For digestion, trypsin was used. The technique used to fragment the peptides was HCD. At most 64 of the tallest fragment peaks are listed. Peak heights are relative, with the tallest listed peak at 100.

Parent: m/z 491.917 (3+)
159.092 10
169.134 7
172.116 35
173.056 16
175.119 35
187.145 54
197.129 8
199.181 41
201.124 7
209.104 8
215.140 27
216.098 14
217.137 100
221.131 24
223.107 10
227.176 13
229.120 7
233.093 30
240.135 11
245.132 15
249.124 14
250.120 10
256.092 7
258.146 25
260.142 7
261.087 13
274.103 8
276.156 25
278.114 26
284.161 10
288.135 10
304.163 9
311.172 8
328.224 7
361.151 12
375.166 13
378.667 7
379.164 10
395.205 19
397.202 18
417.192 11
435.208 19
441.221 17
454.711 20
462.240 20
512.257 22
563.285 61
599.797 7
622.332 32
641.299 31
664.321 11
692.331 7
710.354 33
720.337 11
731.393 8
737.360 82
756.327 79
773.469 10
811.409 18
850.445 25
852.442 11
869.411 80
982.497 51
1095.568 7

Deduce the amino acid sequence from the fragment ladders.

The precursor sits at m/z 491.917 with charge 3+, so the neutral mass is 1472.729 Da.

y ladder, read from the C-terminal end, beginning with water plus a proton (19.018):
y1 175.119: +156.101 = R
y2 304.163: +129.044 = E
y3 441.221: +137.058 = H
y4 512.257: +71.036 = A
y5 641.299: +129.042 = E
y6 756.327: +115.028 = D
y7 869.411: +113.084 = L/I
y8 982.497: +113.086 = L/I
y9 1095.568: +113.071 = L/I
Spacing between the final y ion and MH+: 378.17 = an unread stretch

The b ions, taken from the N-terminus, build up from a proton (1.007):
b2 278.114: +277.107 = a gap that could be N + Y
b3 379.164: +101.050 = T

These singly charged ions give only part of the sequence: <277.107>TLLLDEAHER. L = Leu or Ile.

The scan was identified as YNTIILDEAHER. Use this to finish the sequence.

YN weighs 277.106, for the gap of 277.107.
Whole peptide: calculated 1472.726 Da, measured 1472.729.

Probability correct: 99%
Interpreted peaks: y1 = 175.12, a2 = 250.12, b2-NH3 = 261.09, b2 = 278.11, y2 = 304.16, int(TII) = 328.22, b3-H2O = 361.15, y6++ = 378.67, b3 = 379.16, y7++ = 435.21, y3 = 441.22, y4 = 512.26, y5 = 641.30, y6 = 756.33, y7 = 869.41, y8 = 982.50, y9 = 1095.57
Probable co-eluting peptide: MLDNLGYR/2 at m/z 491.25, with b2 = 245.13, y3 = 395.21, y5 = 622.33, y6 = 737.36, y7 = 850.45